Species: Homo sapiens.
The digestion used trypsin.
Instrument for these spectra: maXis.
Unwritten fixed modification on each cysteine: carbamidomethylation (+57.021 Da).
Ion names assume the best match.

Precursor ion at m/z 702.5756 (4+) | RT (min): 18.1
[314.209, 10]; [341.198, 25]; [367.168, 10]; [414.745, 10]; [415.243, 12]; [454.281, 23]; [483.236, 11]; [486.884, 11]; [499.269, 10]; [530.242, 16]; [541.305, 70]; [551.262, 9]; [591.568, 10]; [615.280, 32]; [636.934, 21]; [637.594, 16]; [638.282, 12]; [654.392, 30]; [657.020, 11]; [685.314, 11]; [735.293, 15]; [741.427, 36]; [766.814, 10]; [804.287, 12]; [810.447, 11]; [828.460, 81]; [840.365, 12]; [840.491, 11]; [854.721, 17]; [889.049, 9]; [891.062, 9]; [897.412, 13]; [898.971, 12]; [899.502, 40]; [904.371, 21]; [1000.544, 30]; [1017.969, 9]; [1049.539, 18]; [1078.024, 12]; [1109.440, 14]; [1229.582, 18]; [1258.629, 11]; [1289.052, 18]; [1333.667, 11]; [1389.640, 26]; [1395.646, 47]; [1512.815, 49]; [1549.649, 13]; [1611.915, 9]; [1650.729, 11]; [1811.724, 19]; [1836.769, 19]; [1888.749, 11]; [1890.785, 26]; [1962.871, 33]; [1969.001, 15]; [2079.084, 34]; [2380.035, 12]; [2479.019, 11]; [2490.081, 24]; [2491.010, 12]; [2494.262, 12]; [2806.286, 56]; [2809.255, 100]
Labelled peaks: 341.198 [y3+] | 454.281 [y4+] | 541.305 [y5+] | 654.392 [y6+] | 741.427 [y7+] | 828.460 [y8+] | 899.502 [y9+] | 1000.544 [y10+] | 1258.629 [y12+] | 1017.969 [y18++] | 551.262 [b10++] | 1229.582 [b11+] | 1549.649 [b13+] | 904.371 [b15++] | 810.447 [y8-H2O+] | 766.814 [b13-NH3++] | 1890.785 [b16-H2O+] | 314.209 [int(ISL)]
Possible peptides:
* FT(-h2o)PTETNKAEQCCEETASSISLHGK [0.25]
* FTPTET(-h2o)NKAEQCCEETASSISLHGK [0.25]
* FTPT(-h2o)ETNKAEQCCEETASSISLHGK [0.25]
* FTPTE(-h2o)TNKAEQCCEETASSISLHGK [0.10]
Same sequence; the site is what is uncertain.
Neutral mass: 2806.273 Da